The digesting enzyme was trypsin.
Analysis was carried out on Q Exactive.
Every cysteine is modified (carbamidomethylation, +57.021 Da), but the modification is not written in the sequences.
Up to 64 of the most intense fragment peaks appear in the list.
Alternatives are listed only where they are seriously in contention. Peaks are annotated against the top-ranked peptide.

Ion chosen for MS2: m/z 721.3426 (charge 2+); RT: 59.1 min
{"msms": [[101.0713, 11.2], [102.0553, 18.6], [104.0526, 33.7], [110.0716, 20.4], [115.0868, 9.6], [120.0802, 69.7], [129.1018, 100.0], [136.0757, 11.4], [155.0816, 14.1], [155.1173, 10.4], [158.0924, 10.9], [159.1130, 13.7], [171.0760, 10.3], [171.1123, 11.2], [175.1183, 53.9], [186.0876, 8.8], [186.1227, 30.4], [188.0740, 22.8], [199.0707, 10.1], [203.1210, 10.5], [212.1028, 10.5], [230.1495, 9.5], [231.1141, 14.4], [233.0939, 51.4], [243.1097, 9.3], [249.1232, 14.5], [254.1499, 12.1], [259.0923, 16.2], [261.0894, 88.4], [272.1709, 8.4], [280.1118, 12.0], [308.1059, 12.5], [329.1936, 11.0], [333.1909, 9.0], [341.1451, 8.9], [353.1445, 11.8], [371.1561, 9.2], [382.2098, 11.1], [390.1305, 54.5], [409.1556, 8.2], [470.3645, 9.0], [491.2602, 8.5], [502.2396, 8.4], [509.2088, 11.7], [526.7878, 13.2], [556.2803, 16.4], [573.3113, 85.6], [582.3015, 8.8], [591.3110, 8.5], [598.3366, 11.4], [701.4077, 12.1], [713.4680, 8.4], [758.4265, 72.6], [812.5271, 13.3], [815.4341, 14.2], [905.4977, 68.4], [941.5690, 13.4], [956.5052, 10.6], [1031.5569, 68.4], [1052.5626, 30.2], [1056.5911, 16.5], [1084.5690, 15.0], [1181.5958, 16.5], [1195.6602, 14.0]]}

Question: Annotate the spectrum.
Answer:
ion	m/z
y1	175.1183
y2	272.1709
y3	329.1936
y5	573.3113
y6	701.4077
y7	758.4265
y8	905.4977
y9	1052.5626
y9^2	526.7878
y10	1181.5958
y10^2	591.3110
b2	261.0894
b3	390.1305
y1-NH3	158.0924
y5-NH3	556.2803
y10-H2O^2	582.3015
a2	233.0939
internal-GP	155.0816
internal-GK	186.1227
internal-EE	259.0923
internal-FGK	333.1909
immonium E	102.0553
immonium M	104.0526
immonium F	120.0802

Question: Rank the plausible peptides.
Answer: MEEFFGKPFGPR (0.90)
Probably mixed in: VMRDEVLLQLAR/2 at m/z 721.91, with b2 231.1141, b4 502.2396, y6 713.4680, y7 812.5271, y8 941.5690